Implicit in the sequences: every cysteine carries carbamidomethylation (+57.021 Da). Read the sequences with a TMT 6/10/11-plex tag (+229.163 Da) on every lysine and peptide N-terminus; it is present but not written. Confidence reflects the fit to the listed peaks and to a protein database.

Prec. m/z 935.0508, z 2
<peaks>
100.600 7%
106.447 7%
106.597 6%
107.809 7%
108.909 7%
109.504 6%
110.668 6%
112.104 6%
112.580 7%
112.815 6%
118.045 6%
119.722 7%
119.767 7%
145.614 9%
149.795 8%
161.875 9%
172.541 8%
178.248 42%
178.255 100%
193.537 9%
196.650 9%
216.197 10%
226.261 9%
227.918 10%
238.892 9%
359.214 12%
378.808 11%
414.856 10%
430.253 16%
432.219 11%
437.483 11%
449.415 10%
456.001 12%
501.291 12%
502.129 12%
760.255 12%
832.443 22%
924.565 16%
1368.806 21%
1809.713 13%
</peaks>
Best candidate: EAAPYAIPVLGVNLGR (prob. 0.90)
Share of listed intensity explained: 19%
Cleavages seen: 5 of 15
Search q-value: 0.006
From protein: NAD kinase (nadK, B8FQ43)
Location: 63-78
Species: Desulfitobacterium hafniense
Observed mass: 1868.087 Da
Labelled peaks: 359.214 b1, 430.253 b2, 501.291 b3, 832.443 b6, 924.565 y9, 1368.806 y13

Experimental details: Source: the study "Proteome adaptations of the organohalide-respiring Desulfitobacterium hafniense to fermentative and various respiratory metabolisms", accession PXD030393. organism=Desulfitobacterium hafniense DCB-2. Conditions of this sample: strain: DCB-2; material: cells; extract: OFF-Gel peptide fraction; fraction: 08. The digest was prepared with trypsin. Fragmentation was carried out by HCD, with Orbitrap Fusion Lumos as the instrument.